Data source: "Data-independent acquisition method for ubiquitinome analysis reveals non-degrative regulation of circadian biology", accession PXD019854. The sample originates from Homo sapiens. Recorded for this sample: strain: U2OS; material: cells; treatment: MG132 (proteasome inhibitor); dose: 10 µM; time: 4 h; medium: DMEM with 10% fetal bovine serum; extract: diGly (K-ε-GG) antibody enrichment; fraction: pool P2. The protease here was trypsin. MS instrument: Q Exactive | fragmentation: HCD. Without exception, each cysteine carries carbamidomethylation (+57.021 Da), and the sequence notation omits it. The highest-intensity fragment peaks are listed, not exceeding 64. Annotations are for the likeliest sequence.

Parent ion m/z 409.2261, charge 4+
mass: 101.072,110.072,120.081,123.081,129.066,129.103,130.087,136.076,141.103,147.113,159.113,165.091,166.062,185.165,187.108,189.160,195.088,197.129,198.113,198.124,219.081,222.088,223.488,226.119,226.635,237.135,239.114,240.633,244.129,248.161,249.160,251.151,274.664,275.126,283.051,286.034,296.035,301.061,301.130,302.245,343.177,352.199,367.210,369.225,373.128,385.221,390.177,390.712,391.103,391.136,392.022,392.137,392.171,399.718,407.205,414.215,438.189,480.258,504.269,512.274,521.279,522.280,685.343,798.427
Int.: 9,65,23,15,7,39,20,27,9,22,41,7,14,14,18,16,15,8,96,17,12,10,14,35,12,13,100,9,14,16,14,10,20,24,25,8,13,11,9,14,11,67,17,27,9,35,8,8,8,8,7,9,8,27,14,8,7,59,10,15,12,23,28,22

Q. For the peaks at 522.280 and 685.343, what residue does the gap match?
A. Between the peaks lies a gap of 163.063, matching tyrosine (Y), for which the residue mass is 163.063.

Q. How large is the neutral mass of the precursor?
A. The calculation (m/z − 1.00728) × 4 returns 1632.875 Da.

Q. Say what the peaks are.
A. 101.072: imm Q | 110.072: imm H | 129.103: y1-H2O | 130.087: y1-NH3 | 136.076: imm Y | 147.113: y1 | 159.113: internal-SV-CO | 187.108: internal-SV | 226.119: internal-GSV-H2O | 239.114: b2 | 240.633: b4²⁺ | 244.129: internal-GSV | 248.161: y2 | 251.151: internal-HL | 275.126: internal-HH | 301.130: internal-YH | 343.177: y5²⁺ | 352.199: b3 | 367.210: y3-H2O | 385.221: y3 | 390.712: y6-H2O²⁺ | 399.718: y6²⁺ | 414.215: internal-LYH | 438.189: internal-YHH | 480.258: b4 | 504.269: y4-H2O | 512.274: y9-H2O²⁺ | 521.279: y9²⁺ | 522.280: y4 | 685.343: y5 | 798.427: y6

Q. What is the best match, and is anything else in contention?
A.
1. THLQLGSVLYHHTK (very high)

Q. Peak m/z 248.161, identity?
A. Assignment for m/z 248.161: y2, i.e. the last 2 residues (TK), charge 1+.